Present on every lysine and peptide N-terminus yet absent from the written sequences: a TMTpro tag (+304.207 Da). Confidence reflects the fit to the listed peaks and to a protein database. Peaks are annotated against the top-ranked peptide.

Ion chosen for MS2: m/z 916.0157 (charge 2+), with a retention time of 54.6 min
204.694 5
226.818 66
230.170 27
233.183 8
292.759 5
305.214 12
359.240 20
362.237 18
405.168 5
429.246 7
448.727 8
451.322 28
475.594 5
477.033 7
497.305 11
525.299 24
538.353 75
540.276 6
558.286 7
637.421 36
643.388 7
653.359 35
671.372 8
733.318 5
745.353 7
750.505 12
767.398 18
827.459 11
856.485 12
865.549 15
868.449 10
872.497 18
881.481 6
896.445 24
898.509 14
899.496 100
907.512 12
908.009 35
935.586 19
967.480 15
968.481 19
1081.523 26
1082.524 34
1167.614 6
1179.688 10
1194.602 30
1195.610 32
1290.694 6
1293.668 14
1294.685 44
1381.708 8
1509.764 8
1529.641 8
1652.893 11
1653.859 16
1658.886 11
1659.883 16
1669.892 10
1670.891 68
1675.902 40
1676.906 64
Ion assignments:
451.322	y1 +K
538.353	y2 +S
637.421	y3 +V
750.505	y4 +L
935.586	y6 +AN
362.237	b1 +G
525.299	b2 +Y
653.359	b3 +Q
767.398	b4 +N
896.445	b5 +E
967.480	b6 +A
1081.523	b7 +N
1194.602	b8 +L
1293.668	b9 +V
497.305	a2
868.449	a5
305.214	tag ion
1082.524	b7 13C
1195.610	b8 13C
Peptide matches: {"GYQNEANLVSK": "almost certain, 99%"}
Mods: only the fixed ones
Elemental formula: C68[13C]14H133N17[15N]4O25
Calculated mass: 1830.0133 Da
Precursor error: +2.0 ppm
Protein: Uncharacterized protein (Bd0401, Q6MQQ9)
Location: 698-708
Species: Bdellovibrio bacteriovorus
Precursor neutral mass: 1830.017 Da
Residues the ladder does not order: none

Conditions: Source organism: Bdellovibrio bacteriovorus HD100. Experimental condition: strain: HD100 and K-12 MG1655; material: cell pellet; genotype: wild type; medium: Ca/HEPES buffer. The digesting enzyme was trypsin. MS instrument: Orbitrap Fusion Lumos.